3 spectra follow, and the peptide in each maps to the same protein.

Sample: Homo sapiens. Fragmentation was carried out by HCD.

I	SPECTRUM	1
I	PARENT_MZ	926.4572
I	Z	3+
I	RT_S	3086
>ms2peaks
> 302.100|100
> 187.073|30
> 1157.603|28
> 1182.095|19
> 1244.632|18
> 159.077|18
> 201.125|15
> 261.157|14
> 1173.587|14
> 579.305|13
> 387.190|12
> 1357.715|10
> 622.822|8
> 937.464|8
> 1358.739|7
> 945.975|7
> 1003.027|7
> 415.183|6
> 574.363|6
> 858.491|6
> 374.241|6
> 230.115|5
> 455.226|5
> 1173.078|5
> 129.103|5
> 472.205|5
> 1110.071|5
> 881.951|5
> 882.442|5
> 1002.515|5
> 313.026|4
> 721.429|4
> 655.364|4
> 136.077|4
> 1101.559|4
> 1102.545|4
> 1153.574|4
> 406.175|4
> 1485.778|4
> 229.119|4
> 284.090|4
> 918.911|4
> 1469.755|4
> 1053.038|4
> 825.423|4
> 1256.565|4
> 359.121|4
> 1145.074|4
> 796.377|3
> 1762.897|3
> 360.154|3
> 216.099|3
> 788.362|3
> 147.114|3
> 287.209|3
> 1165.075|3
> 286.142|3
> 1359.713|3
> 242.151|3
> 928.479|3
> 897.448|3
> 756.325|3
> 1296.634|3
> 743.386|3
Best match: DADIGSNTLQNYQLSPSDHFSLINK
ID confidence: 99%
What each peak is: {"y1": 147.114, "y2": 261.157, "y3": 374.241, "y5": 574.363, "y6": 721.429, "y7": 858.491, "y10": 1157.603, "y10++": 579.305, "y11": 1244.632, "y11++": 622.822, "y12": 1357.715, "y13": 1485.778, "y13++": 743.386, "y15": 1762.897, "y15++": 881.951, "y16++": 945.975, "y17++": 1002.515, "y18++": 1053.038, "y19++": 1110.071, "y20++": 1153.574, "y21++": 1182.095, "b2": 187.073, "b3": 302.100, "b4": 415.183, "b5": 472.205, "y1-H2O": 129.103, "y16-NH3++": 937.464, "y19-NH3++": 1101.559, "y20-NH3++": 1145.074, "y21-H2O++": 1173.078, "y21-NH3++": 1173.587, "b3-H2O": 284.090, "b8-H2O": 756.325, "a2": 159.077, "a4": 387.190, "internal LS": 201.125, "internal NT": 216.099, "internal DI": 229.119, "internal LQ": 242.151, "internal DIG": 286.142, "internal GSNT": 360.154, "internal QNY": 406.175, "Imm-Y": 136.077}

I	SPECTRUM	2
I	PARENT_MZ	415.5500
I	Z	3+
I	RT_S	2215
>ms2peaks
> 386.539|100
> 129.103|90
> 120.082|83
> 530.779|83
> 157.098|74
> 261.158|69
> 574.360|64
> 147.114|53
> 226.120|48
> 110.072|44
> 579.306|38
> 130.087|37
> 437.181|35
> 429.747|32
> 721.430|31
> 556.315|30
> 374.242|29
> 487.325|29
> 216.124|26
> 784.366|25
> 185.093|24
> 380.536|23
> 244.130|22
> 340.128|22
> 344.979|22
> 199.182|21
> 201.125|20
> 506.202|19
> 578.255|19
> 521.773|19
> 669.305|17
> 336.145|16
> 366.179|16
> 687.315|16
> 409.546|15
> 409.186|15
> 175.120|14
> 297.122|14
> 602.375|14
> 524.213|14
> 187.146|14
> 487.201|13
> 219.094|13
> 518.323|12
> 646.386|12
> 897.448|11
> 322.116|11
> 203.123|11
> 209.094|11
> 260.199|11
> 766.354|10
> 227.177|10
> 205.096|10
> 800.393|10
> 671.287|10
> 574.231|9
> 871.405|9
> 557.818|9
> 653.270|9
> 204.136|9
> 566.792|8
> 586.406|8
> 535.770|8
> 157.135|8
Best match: SPSDHFSLINK
ID confidence: 99%
What each peak is: {"y1": 147.114, "y2": 261.158, "y3": 374.242, "y4": 487.325, "y5": 574.360, "y6": 721.430, "y7++": 429.747, "y9++": 530.779, "y10++": 579.306, "y10+++": 386.539, "b2": 185.093, "b5": 524.213, "b6": 671.287, "b6++": 336.145, "b8": 871.405, "y1-H2O": 129.103, "y1-NH3": 130.087, "y9-H2O++": 521.773, "b5-H2O": 506.202, "b6-H2O": 653.270, "a2": 157.098, "a3": 244.130, "p-H2O+++": 409.546, "internal LI-CO": 199.182, "internal SL": 201.125, "internal LI": 227.177, "internal SDH-H2O": 322.116, "internal SDH": 340.128, "internal PSDH": 437.181, "internal SDHF": 487.201, "Imm-H": 110.072, "Imm-F": 120.082}

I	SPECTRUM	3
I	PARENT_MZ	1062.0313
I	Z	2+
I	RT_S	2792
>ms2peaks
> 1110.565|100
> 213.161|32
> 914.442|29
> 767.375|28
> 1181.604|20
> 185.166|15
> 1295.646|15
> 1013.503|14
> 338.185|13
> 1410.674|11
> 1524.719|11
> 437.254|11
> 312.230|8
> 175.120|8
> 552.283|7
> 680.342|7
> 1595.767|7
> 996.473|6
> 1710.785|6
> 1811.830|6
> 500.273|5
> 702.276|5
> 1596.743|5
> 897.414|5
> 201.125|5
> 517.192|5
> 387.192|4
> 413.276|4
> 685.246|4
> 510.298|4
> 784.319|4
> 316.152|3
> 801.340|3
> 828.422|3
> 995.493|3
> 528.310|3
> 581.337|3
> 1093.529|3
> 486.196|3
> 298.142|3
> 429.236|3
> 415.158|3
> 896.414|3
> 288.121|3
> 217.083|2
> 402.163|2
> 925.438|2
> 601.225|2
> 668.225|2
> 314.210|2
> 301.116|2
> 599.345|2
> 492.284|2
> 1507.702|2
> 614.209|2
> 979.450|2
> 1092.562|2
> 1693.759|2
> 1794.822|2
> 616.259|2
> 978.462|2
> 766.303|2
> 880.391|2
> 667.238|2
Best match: VLVTDANDNAPVFSQDVYR
ID confidence: 99%
What each peak is: {"y1": 175.120, "y2": 338.185, "y3": 437.254, "y4": 552.283, "y5": 680.342, "y6": 767.375, "y7": 914.442, "y9": 1110.565, "y10": 1181.604, "y11": 1295.646, "y12": 1410.674, "y13": 1524.719, "y14": 1595.767, "y15": 1710.785, "y16": 1811.830, "b2": 213.161, "b3": 312.230, "b4": 413.276, "b5": 528.310, "b6": 599.345, "b8": 828.422, "b10": 1013.503, "y7-NH3": 897.414, "y9-H2O": 1092.562, "y13-NH3": 1507.702, "y15-NH3": 1693.759, "y16-NH3": 1794.822, "b5-H2O": 510.298, "b6-H2O": 581.337, "b9-NH3": 925.438, "b10-H2O": 995.493, "b10-NH3": 996.473, "b11-NH3": 1093.529, "a2": 185.166, "internal VT": 201.125, "internal TD": 217.083, "internal TDA": 288.121, "internal VTD-H2O": 298.142, "internal DAN": 301.116, "internal LVT": 314.210, "internal VTD": 316.152, "internal VTDA": 387.192, "internal TDAN": 402.163, "internal ANDN": 415.158, "internal LVTD": 429.236}

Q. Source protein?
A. Protocadherin gamma-B4 (PCDHGB4, Q9UN71).

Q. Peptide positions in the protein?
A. DADIGSNTLQNYQLSPSDHFSLINK (159-183), SPSDHFSLINK (173-183), VLVTDANDNAPVFSQDVYR (230-248).

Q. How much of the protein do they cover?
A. Residues covered: 44; residues in the protein: 923; coverage: 5%.